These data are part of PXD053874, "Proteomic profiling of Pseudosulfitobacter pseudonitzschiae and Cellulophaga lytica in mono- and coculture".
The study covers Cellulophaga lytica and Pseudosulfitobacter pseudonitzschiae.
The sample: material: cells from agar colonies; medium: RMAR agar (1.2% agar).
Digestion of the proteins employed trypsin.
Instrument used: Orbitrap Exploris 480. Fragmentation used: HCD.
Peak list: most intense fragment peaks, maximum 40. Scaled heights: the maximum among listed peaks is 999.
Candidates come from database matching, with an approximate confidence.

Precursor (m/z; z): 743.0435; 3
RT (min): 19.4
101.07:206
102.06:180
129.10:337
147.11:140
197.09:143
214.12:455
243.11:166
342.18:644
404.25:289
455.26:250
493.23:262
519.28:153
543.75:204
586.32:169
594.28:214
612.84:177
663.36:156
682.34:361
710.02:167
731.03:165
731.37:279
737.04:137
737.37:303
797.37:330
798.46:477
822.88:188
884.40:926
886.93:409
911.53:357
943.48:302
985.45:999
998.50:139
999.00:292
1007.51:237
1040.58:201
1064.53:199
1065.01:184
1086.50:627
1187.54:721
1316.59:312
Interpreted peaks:
| m/z | ion |
|---|---|
| 147.11 | y1 |
| 404.25 | y3 |
| 519.28 | y4 |
| 682.34 | y5 |
| 797.37 | y6 |
| 884.40 | y7 |
| 985.45 | y8 |
| 493.23 | y8^2 |
| 1086.50 | y9 |
| 543.75 | y9^2 |
| 1187.54 | y10 |
| 594.28 | y10^2 |
| 1316.59 | y11 |
| 822.88 | y14^2 |
| 886.93 | y15^2 |
| 943.48 | y16^2 |
| 1007.51 | y17^2 |
| 1064.53 | y18^2 |
| 710.02 | y18^3 |
| 214.12 | b2 |
| 342.18 | b3 |
| 455.26 | b4 |
| 798.46 | b7 |
| 911.53 | b8 |
| 1040.58 | b9 |
| 129.10 | y1-H2O |
| 998.50 | y17-H2O^2 |
| 999.00 | y17-NH3^2 |
| 197.09 | b2-NH3 |
| 612.84 | b11-H2O^2 |
| 663.36 | b12-H2O^2 |
| 737.04 | prec-H2O^3 |
| 737.37 | prec-NH3^3 |
| 243.11 | internal-NQ |
| 101.07 | imm Q |
| 102.06 | imm E |
Rank 1: VNQIKSQIETTTSDYDKEK, near certain, 99%
Modified residues: none | Formula: C94H155N25O37 | Calculated monoisotopic mass: 2226.1016 Da | Precursor error: +3.2 ppm | Organism: Cellulophaga lytica | Precursor neutral mass: 2226.109 Da | Stretches of unproven order: S6-Q7, K17-E18